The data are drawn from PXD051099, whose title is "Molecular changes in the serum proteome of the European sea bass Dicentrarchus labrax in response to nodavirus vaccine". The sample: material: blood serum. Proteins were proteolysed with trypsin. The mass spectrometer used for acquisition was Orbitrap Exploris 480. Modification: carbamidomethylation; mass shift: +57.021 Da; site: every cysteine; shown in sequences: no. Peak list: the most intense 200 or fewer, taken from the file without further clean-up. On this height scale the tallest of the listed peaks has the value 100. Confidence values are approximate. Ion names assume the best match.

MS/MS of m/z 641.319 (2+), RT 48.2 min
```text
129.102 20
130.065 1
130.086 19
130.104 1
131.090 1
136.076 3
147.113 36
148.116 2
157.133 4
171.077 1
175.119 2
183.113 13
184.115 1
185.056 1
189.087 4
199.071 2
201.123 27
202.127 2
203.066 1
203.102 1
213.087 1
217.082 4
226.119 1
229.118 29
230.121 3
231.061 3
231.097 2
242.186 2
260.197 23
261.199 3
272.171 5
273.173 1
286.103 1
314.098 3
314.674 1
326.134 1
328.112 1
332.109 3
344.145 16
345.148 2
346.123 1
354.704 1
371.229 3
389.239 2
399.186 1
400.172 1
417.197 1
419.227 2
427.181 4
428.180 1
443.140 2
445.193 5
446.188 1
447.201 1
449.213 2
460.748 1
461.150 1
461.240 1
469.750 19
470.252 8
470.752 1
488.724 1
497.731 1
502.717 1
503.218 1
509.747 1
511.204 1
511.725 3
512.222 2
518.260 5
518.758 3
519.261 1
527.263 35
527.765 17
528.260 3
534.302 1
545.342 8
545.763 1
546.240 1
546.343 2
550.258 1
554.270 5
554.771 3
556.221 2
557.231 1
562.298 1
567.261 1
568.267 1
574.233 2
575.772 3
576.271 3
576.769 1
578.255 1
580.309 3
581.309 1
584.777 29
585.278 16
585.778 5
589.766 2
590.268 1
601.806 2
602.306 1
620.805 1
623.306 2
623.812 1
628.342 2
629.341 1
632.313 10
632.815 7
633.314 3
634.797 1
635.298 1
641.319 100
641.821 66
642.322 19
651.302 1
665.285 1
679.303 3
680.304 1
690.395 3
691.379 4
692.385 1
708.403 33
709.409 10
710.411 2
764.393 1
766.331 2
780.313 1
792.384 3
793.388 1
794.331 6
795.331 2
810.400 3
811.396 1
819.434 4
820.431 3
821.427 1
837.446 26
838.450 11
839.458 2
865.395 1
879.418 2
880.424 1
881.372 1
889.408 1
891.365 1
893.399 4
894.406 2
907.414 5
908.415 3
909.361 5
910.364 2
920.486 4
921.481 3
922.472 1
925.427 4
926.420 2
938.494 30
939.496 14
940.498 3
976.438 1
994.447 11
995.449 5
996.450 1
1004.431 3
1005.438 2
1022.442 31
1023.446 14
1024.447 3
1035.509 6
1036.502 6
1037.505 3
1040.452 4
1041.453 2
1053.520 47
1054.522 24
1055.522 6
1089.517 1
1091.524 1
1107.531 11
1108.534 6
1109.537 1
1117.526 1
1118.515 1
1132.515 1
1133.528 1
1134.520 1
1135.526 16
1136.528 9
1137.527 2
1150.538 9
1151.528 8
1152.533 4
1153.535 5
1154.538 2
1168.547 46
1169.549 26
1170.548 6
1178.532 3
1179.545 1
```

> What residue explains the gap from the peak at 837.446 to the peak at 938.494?
A gap of 101.048 fits threonine (T), residue mass 101.048.

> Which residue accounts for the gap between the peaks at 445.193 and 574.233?
The observed gap, 129.040, agrees with the residue mass of glutamate (E), 129.043.

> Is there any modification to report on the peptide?
None to report.

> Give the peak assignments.
y1 +K = 147.113 | y2 +L = 260.197 | y3 +E = 389.239 | y4 +R = 545.342 | y5 +Y = 708.403 | y5(2+) = 354.704 | y6 +E = 837.446 | y6(2+) = 419.227 | y7 +T = 938.494 | y7(2+) = 469.750 | y8 +D = 1053.520 | y8(2+) = 527.263 | y9 +D = 1168.547 | y9(2+) = 584.777 | b2 +LD = 229.118 | b3 +D = 344.145 | b4 +T = 445.193 | b5 +E = 574.233 | b7 +YR = 893.399 | b7(2+) = 447.201 | b8 +E = 1022.442 | b8(2+) = 511.725 | b9 +L = 1135.526 | b9(2+) = 568.267 | y1-H2O = 129.102 | y1-NH3 = 130.086 | y2-H2O = 242.186 | y3-H2O = 371.229 | y5-H2O = 690.395 | y5-NH3 = 691.379 | y6-H2O = 819.434 | y7-H2O = 920.486 | y7-H2O(2+) = 460.748 | y7-NH3(2+) = 461.240 | y8-H2O = 1035.509 | y8-NH3 = 1036.502 | y8-H2O(2+) = 518.260 | y9-H2O = 1150.538 | y9-H2O(2+) = 575.772 | b3-H2O = 326.134 | b4-H2O = 427.181 | b5-H2O = 556.221 | b8-H2O = 1004.431 | b8-H2O(2+) = 502.717 | b9-H2O = 1117.526 | a2 = 201.123 | a4 = 417.197 | a5 = 546.240 | a8 = 994.447 | a9 = 1107.531 | parent-H2O(2+) = 632.313 | parent(2+) = 641.319 | internal DT-CO = 189.087 | internal DT-H2O = 199.071 | internal DD-CO = 203.066 | internal TE-CO = 203.102 | internal TE-H2O = 213.087 | internal DT = 217.082 | internal DD = 231.061 | internal TE = 231.097 | internal DDT-H2O = 314.098 | internal DTE-H2O = 328.112 | internal DDT = 332.109 | internal DTE = 346.123 | internal EYR = 449.213 | internal DDTE = 461.150 | internal TEYR = 550.258 | internal YREL = 562.298 | internal EYRE = 578.255 | Y immonium = 136.076 | y1-H2O+i = 130.104 | y1-NH3+i = 131.090 | y1+i = 148.116 | a2+i = 202.127 | b2+i = 230.121 | y2+i = 261.199 | b3+i = 345.148 | b4-H2O+i = 428.180 | y7(2+)+i = 470.252 | y7(2+)+2i = 470.752 | b8-H2O(2+)+i = 503.218 | b8(2+)+i = 512.222 | y8-H2O(2+)+i = 518.758 | y8-H2O(2+)+2i = 519.261 | y8(2+)+i = 527.765 | y4+i = 546.343 | y9-H2O(2+)+i = 576.271 | y9-H2O(2+)+2i = 576.769 | y9(2+)+i = 585.278 | y9(2+)+2i = 585.778 | parent-H2O(2+)+i = 632.815 | parent-H2O(2+)+2i = 633.314 | parent(2+)+i = 641.821 | parent(2+)+2i = 642.322 | y5-NH3+i = 692.385 | y5+i = 709.409 | y5+2i = 710.411 | y6-H2O+i = 820.431 | y6-H2O+2i = 821.427 | y6+i = 838.450 | y6+2i = 839.458 | b7+i = 894.406 | y7-H2O+i = 921.481 | y7+i = 939.496 | y7+2i = 940.498 | a8+i = 995.449 | a8+2i = 996.450 | b8-H2O+i = 1005.438 | b8+i = 1023.446 | b8+2i = 1024.447 | y8-NH3+i = 1037.505 | y8+i = 1054.522 | y8+2i = 1055.522 | a9+i = 1108.534 | a9+2i = 1109.537 | b9+i = 1136.528 | b9+2i = 1137.527 | y9+i = 1169.549 | y9+2i = 1170.548

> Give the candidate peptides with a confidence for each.
LDDTEYRELK [very high]

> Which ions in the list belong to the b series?
b2, b3, b4, b5, b7, b8 and b9.

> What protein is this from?
Apolipoprotein A-I (LOC127362115, A0A8P4GDQ8), residues 54 to 63.

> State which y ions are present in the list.
y1, y2, y3, y4, y5, y6, y7, y8 and y9.

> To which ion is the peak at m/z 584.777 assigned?
Peak at m/z 584.777, assigned y9(2+): the last 9 residues (DDTEYRELK), charge 2+.